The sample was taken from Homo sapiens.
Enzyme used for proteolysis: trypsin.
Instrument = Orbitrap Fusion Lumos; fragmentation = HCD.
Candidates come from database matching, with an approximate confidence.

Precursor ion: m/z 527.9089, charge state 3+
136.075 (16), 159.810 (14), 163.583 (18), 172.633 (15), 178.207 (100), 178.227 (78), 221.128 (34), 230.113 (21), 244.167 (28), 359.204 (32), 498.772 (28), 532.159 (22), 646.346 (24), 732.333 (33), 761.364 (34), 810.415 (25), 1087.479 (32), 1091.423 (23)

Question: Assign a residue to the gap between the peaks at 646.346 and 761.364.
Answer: The spacing of 115.018 matches aspartate (D), whose residue mass is 115.027.

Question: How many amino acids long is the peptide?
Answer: Its length is 11 residues.

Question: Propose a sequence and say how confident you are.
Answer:
1) TQQHYYDK[GG]C[Carbamidomethyl]PK | 98%

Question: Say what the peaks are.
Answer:
* 761.364 = y5
* 732.333 = y10-NH3^2+
* 1087.479 = y7
* 244.167 = y2
* 646.346 = y4
* 230.113 = b2
* 136.075 = Imm-Y

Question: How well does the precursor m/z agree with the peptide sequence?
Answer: The mass error is +0.4 ppm, as the calculated m/z is 527.9087.

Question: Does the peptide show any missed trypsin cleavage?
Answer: No missed sites.

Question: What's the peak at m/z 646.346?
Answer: That peak, m/z 646.346, is y4: the last 4 residues (KCPK), charge 1+.